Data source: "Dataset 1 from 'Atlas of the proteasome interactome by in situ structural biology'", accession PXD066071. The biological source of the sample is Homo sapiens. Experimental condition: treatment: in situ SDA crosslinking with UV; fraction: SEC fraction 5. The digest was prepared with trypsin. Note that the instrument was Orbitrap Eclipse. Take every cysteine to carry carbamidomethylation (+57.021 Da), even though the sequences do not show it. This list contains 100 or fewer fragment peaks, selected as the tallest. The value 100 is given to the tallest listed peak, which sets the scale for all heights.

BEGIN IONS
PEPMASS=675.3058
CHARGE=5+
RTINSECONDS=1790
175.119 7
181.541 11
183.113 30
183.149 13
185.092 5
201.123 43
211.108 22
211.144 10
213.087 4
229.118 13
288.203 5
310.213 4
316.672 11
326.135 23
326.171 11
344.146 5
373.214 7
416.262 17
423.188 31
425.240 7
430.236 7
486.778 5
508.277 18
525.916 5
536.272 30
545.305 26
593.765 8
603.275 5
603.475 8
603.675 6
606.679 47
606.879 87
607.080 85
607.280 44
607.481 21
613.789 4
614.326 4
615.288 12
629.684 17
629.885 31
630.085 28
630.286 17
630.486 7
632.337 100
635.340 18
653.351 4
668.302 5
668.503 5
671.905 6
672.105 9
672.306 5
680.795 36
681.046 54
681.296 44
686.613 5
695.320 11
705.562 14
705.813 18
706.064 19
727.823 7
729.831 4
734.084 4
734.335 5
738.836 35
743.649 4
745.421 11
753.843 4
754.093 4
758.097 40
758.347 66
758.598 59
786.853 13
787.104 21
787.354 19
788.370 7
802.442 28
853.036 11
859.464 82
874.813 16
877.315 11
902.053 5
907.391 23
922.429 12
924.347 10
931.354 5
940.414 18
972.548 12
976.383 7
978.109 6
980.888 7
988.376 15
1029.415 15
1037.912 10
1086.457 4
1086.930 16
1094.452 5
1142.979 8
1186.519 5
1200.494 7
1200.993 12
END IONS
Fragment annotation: 175.119 [y1 +R] | 288.203 [y2 +I] | 416.262 [y3 +Q] | 545.305 [y4 +E] | 632.337 [y5 +S] | 316.672 [y5^2] | 745.421 [y6 +L] | 373.214 [y6^2] | 802.442 [y7 +G] | 859.464 [y8 +G] | 430.236 [y8^2] | 972.548 [y9 +I] | 486.778 [y9^2] | 613.789 [y11^2 +SE[Cation:Ca]] | 695.320 [y12^2 +Y] | 738.836 [y13^2 +S] | 788.370 [y14^2 +V] | 922.429 [y17^2 +PGN] | 853.036 [y23^3] | 907.391 [y24^3 +Y] | 940.414 [y25^3 +V] | 978.109 [y26^3 +L] | 606.679 [y27^5 +P] | 629.684 [y28^5 +D] | 229.118 [b2 +EV] | 344.146 [b3 +D] | 653.351 [b6 +PLV] | 1200.993 [b21^2] | 614.326 [y5-18] | 729.831 [y13-18^2] | 211.108 [b2-18] | 326.135 [b3-18] | 423.188 [b4-18] | 536.272 [b5-18] | 635.340 [b6-18] | 201.123 [a2] | 671.905 [parent-17^5] | 310.213 [internal PLV] | 326.171 [internal DPL] | 425.240 [internal VDPL] | 606.879 [y27^5 isotope] | 607.080 [y27^5 2nd isotope] | 607.280 [y27^5 3rd isotope] | 629.885 [y28^5 isotope] | 630.085 [y28^5 2nd isotope] | 630.286 [y28^5 3rd isotope] | 672.105 [parent-17^5 isotope] | 672.306 [parent-17^5 2nd isotope]
Candidate: EVDPLVYNMSHEDPGNVSYSEIGGLSEQIR with a calcium ion in place of two protons (+37.947 Da); the site is not settled
Confidence in the match: fairly high
Protein's organism: Homo sapiens | Precursor neutral mass: 3371.493 Da